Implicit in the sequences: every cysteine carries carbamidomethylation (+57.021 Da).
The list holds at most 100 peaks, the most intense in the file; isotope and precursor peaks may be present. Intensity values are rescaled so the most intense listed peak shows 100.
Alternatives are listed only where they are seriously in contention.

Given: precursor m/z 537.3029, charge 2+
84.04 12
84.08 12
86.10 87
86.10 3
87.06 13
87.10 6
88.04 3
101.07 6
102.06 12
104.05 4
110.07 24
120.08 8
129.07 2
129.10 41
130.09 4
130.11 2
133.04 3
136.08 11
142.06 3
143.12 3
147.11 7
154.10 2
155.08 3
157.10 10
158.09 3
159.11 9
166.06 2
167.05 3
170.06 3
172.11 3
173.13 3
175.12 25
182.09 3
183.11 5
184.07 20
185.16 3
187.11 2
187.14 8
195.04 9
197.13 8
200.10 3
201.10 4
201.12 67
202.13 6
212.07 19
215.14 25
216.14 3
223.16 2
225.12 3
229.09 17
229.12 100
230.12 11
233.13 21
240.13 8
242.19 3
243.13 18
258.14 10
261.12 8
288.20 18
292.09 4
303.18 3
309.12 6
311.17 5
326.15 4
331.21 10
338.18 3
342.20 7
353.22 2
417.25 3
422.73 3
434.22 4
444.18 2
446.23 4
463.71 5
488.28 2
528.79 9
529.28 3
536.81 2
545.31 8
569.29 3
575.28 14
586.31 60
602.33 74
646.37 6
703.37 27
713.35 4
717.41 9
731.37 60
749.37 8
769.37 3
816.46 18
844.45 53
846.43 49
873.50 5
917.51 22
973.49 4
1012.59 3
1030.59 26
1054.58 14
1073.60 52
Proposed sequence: [+43.0058]-ITLKEDGVR
P(correct): 0.60
Fragment assignments: Imm-E-18 = 84.04; Imm-K-17 = 84.08; Imm-L/I = 86.10; Imm-L/I iso1 = 87.10; Imm-D = 88.04; Imm-E = 102.06; a1 = 129.10; a1 iso1 = 130.11; b1 = 157.10; y1-17 = 158.09; y1 = 175.12; b2-18 = 240.13; b2 = 258.14; y3 = 331.21; b3-18 = 353.22; y4 = 446.23; precursor-17^2+ = 528.79; y5 = 575.28; y6 = 703.37; y7 = 816.46; y8 = 917.51; precursor = 1073.60

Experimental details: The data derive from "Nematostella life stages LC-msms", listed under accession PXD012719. Sampled organism(s): Nematostella vectensis. Protease for the digest: trypsin. The data come from Q Exactive. The peak lists were processed by MaxQuant, which moves fragments of known charge to their 1+ m/z.